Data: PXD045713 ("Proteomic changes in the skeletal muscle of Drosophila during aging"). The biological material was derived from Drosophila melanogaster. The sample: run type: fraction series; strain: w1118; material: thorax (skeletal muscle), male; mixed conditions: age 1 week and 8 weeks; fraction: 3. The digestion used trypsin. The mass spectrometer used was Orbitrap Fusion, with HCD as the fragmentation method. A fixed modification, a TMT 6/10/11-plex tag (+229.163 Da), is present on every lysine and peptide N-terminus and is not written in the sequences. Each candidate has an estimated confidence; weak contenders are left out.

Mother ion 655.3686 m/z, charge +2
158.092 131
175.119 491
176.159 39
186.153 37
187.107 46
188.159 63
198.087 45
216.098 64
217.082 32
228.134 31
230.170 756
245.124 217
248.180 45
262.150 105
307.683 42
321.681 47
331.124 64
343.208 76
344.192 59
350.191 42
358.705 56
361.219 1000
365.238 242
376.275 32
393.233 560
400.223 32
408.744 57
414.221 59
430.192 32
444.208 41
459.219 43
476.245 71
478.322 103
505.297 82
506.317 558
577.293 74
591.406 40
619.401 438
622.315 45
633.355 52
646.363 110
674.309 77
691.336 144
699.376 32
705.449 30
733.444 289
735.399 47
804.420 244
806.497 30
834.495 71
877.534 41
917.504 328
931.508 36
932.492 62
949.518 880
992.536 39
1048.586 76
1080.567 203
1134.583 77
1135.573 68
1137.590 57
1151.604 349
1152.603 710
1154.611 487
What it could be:
1. YLLNTDVSR, very high
Mods: only the fixed ones
Calculated mass: 1308.7241 Da
Precursor mass error: -1.1 ppm
Explained intensity: 73%
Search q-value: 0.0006
Protein: Aminopeptidase (Dmel\CG11951, Q9VAM2)
Position in protein: 515-523
Taxon: Drosophila melanogaster
Explained peaks:
158.092 y1-17
175.119 y1
187.107 int. VS
198.087 int. NT-18
216.098 int. NT
217.082 int. TD
228.134 int. LN
230.170 tag ion
245.124 y2-17
262.150 y2
331.124 int. NTD
343.208 y3-18
344.192 y3-17
361.219 y3
365.238 a1
393.233 b1
430.192 int. NTDV
444.208 int. LNTD
459.219 y4-17
476.245 y4
478.322 a2
506.317 b2
577.293 y5
591.406 a3
619.401 b3
646.363 prec-18^2
674.309 y6-17
691.336 y6
705.449 a4
733.444 b4
804.420 y7
806.497 a5
834.495 b5
917.504 y8
931.508 b6-18
932.492 b6-17
949.518 b6
1048.586 b7